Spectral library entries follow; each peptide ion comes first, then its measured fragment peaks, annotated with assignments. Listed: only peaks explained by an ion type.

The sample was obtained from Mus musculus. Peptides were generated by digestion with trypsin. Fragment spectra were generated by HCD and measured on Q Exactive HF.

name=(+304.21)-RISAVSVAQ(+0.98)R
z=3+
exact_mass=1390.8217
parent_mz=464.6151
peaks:
157.1085:55 = y1-H2O
158.0925:228 = y1-NH3
159.1129:65 = int VS-CO
171.1128:40 = int AV
173.0922:64 = int AQ(+0.98)-CO
175.1190:999 = y1
187.1079:67 = int VS
201.0870:110 = int AQ(+0.98)
231.1616:158 = b1(2+)
258.1445:55 = int SAV
287.1348:64 = y2-NH3
331.2192:42 = b3(2+)
358.1720:116 = y3-NH3
375.1985:132 = y3
450.7828:155 = b6-H2O(2+)
459.7883:331 = b6(2+)
474.2671:84 = y4
509.3225:160 = b7(2+)
543.2884:37 = y5-H2O
544.8410:122 = b8(2+)
557.3735:104 = b2-NH3
561.2994:434 = y5
644.4049:147 = b3-NH3
660.3679:178 = y6
715.4425:166 = b4-NH3
731.4044:131 = y7
818.4371:341 = y8
900.5562:42 = b6-H2O
913.5082:37 = y9-H2O
918.5696:92 = b6
931.5198:282 = y9
Conf.: 0.99

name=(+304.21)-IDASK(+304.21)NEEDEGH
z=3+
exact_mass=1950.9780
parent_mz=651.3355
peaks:
156.0768:999 = y1
195.0878:186 = y2-H2O
213.0983:394 = y2
217.0819:17 = int ED-CO
244.0930:23 = int NE
245.0769:27 = int ED
305.2142:183 = intact tag
324.1300:143 = y3-H2O
342.1405:70 = y3
390.3037:83 = a1
418.2986:140 = b1
457.1674:53 = y4
533.3257:311 = b2
562.3519:46 = b5(2+)
568.2005:30 = y5-H2O
604.3627:91 = b3
619.3723:40 = b6(2+)
619.8718:41 = b6(2+) M+1
673.3845:17 = b4-H2O
683.8949:42 = b7(2+)
691.3942:58 = b4
697.2410:26 = y6-H2O
748.4160:22 = b8(2+)
748.9183:26 = b8(2+) M+1
805.9296:92 = b9(2+)
829.2949:21 = y7
870.4503:21 = b10(2+)
Conf.: 0.99